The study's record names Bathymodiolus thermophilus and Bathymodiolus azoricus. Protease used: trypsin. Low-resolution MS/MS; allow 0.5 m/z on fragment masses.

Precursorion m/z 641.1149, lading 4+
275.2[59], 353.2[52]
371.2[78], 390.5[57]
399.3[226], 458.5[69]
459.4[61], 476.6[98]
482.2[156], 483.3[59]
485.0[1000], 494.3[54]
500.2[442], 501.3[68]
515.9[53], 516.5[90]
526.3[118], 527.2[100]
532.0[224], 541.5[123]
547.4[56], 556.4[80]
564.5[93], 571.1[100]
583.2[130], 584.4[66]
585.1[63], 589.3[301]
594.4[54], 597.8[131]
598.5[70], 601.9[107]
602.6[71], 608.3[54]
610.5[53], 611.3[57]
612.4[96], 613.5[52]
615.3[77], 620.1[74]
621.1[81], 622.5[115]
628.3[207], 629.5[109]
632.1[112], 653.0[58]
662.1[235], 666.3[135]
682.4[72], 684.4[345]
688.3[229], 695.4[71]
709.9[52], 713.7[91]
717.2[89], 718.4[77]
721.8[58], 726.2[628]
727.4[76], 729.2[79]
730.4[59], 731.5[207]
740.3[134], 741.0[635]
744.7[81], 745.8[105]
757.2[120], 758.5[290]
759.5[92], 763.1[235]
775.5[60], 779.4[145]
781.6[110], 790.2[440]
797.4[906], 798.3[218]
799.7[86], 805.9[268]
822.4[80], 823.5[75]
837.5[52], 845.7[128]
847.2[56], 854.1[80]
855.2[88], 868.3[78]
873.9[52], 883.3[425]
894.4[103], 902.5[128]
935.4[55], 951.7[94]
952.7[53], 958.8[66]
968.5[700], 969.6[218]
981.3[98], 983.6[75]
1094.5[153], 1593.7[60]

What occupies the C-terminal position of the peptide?
K, lysine.

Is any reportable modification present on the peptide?
Negative.

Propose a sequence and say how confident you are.
IGDITPSIWQQQILPLIEQLQK [99%]

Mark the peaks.
275.2 [y2], 399.3 [b4], 482.2 [b5-H2O], 483.3 [b5-H2O M+1], 485.0 [y8++], 500.2 [b5], 501.3 [b5 M+1], 516.5 [y4], 541.5 [y9++], 611.3 [b11-H2O++], 628.3 [y5-NH3], 629.5 [y5-NH3 M+1], 662.1 [y11++], 666.3 [b7-H2O], 684.4 [b7 or b12++], 717.2 [y12-H2O++], 726.2 [y12++], 741.0 [b13++], 758.5 [y6], 759.5 [y6 M+1], 779.4 [b8-H2O], 790.2 [y13++], 797.4 [b8 or b14++], 883.3 [y14++], 902.5 [b16++], 968.5 [y8], 969.6 [y8 M+1], 983.6 [b9], 1094.5 [b10-NH3], 1593.7 [b14]

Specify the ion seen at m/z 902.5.
Assignment for m/z 902.5: b16++, i.e. the first 16 residues (IGDITPSIWQQQILPL), charge 2+.

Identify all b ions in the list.
b4, b5, b9, b13, b14 and b16.

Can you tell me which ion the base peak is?
The annotation at m/z 485.0 is y8++, which stands for the last 8 residues (PLIEQLQK), charge 2+.

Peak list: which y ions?
y2, y4, y6, y8, y9, y11, y12, y13 and y14.